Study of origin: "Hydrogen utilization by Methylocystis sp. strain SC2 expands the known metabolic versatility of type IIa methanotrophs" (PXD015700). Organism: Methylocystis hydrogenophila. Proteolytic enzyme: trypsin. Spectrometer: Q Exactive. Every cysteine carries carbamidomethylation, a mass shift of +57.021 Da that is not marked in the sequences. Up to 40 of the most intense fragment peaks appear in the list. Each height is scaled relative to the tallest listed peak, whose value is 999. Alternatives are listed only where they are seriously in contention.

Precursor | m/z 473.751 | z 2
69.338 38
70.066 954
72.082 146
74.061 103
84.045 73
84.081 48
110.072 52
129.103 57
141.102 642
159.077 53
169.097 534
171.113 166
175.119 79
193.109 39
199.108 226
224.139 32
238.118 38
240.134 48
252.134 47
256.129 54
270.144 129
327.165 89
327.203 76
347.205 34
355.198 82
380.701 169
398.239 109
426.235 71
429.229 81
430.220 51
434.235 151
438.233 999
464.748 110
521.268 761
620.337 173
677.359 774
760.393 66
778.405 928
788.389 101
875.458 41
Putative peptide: APTGVSSTAR, secure, 99%
Modified residues: none; Molecular formula: C38H67N13O15; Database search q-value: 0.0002; Order not fixed by the main ion series: T8-A9
Fragment ions:
- immonium P, 70.066
- immonium V, 72.082
- immonium T, 74.061
- a2, 141.102
- int. TG, 159.077
- b2, 169.097
- int. PT-CO, 171.113
- y1, 175.119
- int. PT, 199.108
- int. PTG-H2O, 238.118
- b3-H2O, 252.134
- int. PTG, 256.129
- b3, 270.144
- b4, 327.165
- y3, 347.205
- int. PTGV, 355.198
- y8-H2O²⁺, 380.701
- a5, 398.239
- b5, 426.235
- y9-H2O²⁺, 429.229
- y4, 434.235
- y9²⁺, 438.233
- precursor-H2O²⁺, 464.748
- y5, 521.268
- y6, 620.337
- y7, 677.359
- y8-H2O, 760.393
- y8, 778.405
- y9, 875.458